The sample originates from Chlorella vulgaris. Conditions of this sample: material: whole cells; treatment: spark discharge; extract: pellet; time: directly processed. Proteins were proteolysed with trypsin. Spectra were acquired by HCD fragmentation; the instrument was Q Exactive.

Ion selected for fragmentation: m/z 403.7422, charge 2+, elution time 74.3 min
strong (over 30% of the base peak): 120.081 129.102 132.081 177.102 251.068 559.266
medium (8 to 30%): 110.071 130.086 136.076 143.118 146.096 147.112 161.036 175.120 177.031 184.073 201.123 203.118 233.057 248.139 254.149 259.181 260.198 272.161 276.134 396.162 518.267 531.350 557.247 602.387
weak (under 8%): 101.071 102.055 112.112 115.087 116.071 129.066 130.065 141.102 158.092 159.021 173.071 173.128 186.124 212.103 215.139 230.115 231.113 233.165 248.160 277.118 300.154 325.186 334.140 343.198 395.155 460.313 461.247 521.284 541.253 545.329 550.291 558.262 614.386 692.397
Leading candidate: [Carbamidomethyl]-FAASLLK, 0.85
Calculated mass: 805.4698 Da
Explained intensity: 42%
Bonds covered: 5 of 6
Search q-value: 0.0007
From protein: Uncharacterized protein (D9Q98_003175, A0A9D4TS88)
Protein positions: 495-501
Species: Chlorella vulgaris
Peak identities:
m/z 120.081: immonium F
m/z 129.102: y1-H2O
m/z 130.086: y1-NH3
m/z 147.112: y1
m/z 177.102: a1
m/z 212.103: internal AAS-H2O
m/z 230.115: internal AAS
m/z 248.139: a2
m/z 254.149: internal ASL-H2O
m/z 260.198: y2
m/z 272.161: internal ASL
m/z 276.134: b2
m/z 343.198: internal AASL
m/z 460.313: y4
m/z 531.350: y5
m/z 602.387: y6